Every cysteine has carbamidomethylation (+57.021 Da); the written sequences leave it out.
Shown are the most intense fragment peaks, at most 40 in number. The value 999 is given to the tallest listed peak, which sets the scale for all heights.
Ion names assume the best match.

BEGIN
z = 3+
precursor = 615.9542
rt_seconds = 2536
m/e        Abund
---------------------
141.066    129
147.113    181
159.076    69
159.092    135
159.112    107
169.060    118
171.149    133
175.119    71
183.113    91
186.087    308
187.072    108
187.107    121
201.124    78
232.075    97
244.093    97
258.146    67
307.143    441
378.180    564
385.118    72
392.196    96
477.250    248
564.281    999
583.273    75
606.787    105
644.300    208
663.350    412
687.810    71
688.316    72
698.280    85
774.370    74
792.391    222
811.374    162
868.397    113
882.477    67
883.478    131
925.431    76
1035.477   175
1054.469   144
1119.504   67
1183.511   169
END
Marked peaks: 147.113 -> y1, 307.143 -> y2, 378.180 -> y3, 477.250 -> y4, 564.281 -> y5, 663.350 -> y6, 792.391 -> y7, 1035.477 -> y10, 186.087 -> b2, 811.374 -> b7, 868.397 -> b8, 1054.469 -> b10, 1183.511 -> b11, 169.060 -> b2-NH3, 1119.504 -> b11-CH4SO, 159.076 -> int(GE-CO), 159.112 -> int(VS-CO), 187.072 -> int(GE), 187.107 -> int(VS), 232.075 -> int(AC), 244.093 -> int(GGE), 258.146 -> int(SVA)
Rank 1: ANLM(ox)HN(deam)LGGEEVSVACK, 85%; else ANLMH(ox)N(deam)LGGEEVSVACK, 5%; else AN(deam)LM(ox)HNLGGEEVSVACK, 5%
The peaks do not settle the modification site.
Modifications: oxidation on M4 and deamidation on N6
Elemental formula: C75H124N22O28S2
Monoisotopic mass: 1844.8397 Da
Precursor mass error: +0.6 ppm
Matched intensity: 74%
Bond coverage: 10 of 16
Order not shown by the fragments: A1-N2, L3-L7, G9-E10

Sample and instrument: The sample analysed here came from Mus musculus. Sample conditions: genotype: wild type; material: platelet releasate; treatment: thrombin 0.5 U/ml; time: 5 min; sex: male. The digest was prepared with trypsin. Instrument and fragmentation method: Q Exactive HF, HCD.